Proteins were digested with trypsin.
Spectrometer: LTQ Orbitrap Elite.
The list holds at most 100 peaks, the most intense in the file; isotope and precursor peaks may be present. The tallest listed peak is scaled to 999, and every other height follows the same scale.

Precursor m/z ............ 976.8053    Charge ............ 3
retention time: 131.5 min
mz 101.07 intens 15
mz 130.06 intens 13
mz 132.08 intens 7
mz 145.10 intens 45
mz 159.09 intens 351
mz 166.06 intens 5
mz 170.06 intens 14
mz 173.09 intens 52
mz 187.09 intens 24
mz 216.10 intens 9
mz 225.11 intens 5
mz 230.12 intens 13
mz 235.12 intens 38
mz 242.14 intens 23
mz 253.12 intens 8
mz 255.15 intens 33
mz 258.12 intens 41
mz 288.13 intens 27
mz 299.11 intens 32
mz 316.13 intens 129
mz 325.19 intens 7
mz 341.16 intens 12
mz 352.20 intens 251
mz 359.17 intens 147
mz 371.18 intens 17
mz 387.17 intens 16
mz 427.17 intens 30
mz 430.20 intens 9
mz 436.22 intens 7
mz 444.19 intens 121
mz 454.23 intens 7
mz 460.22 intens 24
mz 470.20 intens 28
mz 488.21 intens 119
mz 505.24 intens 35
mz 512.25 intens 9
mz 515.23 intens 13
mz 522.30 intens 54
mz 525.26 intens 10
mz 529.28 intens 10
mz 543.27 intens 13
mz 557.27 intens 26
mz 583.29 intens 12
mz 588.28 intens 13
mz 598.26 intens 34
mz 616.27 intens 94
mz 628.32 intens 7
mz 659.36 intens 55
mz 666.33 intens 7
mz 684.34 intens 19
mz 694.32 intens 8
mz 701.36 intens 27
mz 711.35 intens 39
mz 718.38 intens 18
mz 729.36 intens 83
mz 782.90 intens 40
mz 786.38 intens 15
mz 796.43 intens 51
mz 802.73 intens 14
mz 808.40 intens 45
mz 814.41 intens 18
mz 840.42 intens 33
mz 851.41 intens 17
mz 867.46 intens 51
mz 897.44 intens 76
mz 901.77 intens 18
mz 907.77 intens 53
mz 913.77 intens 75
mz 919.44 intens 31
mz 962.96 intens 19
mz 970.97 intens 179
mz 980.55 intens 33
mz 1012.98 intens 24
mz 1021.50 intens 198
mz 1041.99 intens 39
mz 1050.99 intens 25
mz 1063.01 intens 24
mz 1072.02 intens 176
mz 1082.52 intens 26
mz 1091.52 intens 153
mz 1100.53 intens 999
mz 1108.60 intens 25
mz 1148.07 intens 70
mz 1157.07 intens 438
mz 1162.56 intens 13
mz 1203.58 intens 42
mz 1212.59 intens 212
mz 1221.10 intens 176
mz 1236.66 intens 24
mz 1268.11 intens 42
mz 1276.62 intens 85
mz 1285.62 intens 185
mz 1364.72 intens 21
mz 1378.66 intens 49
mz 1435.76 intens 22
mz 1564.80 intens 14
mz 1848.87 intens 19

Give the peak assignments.
255.15 y2+; 352.20 y3+; 522.30 y5+; 659.36 y6+; 796.43 y7+; 867.46 y8+; 980.55 y9+; 1108.60 y10+; 1236.66 y11+; 1364.72 y12+; 1435.76 y13+; 718.38 y13++; 1564.80 y14+; 782.90 y14++; 840.42 y15++; 897.44 y16++; 970.97 y17++; 1021.50 y18++; 1072.02 y19++; 1100.53 y20++; 1157.07 y21++; 1221.10 y22++; 1285.62 y23++; 1378.66 y24++; 919.44 y24+++; 173.09 b2+; 359.17 b3+; 488.21 b4+; 616.27 b5+; 729.36 b6+; 786.38 b7+; 1012.98 y18-NH3++; 1063.01 y19-H2O++; 1091.52 y20-H2O++; 1148.07 y21-H2O++; 1212.59 y22-NH3++; 1276.62 y23-H2O++; 341.16 b3-H2O+; 470.20 b4-H2O+; 598.26 b5-H2O+; 711.35 b6-H2O+; 145.10 a2+; 460.22 a4+; 588.28 a5+; 701.36 a6+; 235.12 internal PH; 288.13 internal WE-CO; 316.13 internal WE; 387.17 internal AWE; 444.19 internal WEQ; 515.23 internal AWEQ; 557.27 internal WEQL; 101.07 Imm-Q; 159.09 Imm-W

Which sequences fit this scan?
TAWEQLGTTFNDEAQQQLAHHGLPHV, confident